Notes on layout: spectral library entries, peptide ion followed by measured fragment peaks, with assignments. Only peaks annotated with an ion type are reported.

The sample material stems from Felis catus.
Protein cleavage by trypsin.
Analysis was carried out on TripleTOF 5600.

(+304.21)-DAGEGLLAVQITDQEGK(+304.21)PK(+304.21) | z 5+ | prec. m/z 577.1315
102.056	8	immonium E
244.091	7	int GEG
258.109	10	int AGE
305.212	25	tag ion
420.235	62	b1
451.317	29	y1
491.274	25	b2
548.287	10	b3
548.369	49	y2
734.359	100	b5
747.434	8	y8-NH3++
819.444	13	a6
847.451	24	b6
960.533	9	b7
1037.682	10	y4
Confidence: 99%

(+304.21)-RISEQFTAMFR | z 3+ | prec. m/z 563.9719
158.092	15	y1-NH3
175.121	84	y1
305.161	31	y2-NH3
305.212	29	tag ion
436.200	17	y3-NH3
524.261	17	y4
557.376	14	b2-NH3
625.318	44	y5
644.413	14	b3-NH3
772.382	49	y6
790.477	18	b4
883.409	20	y7-NH3
890.539	24	a5
918.532	41	b5
1148.627	25	b7-H2O
1166.669	21	b7
1237.688	19	b8
1689.909	100	precursor
Confidence: 99%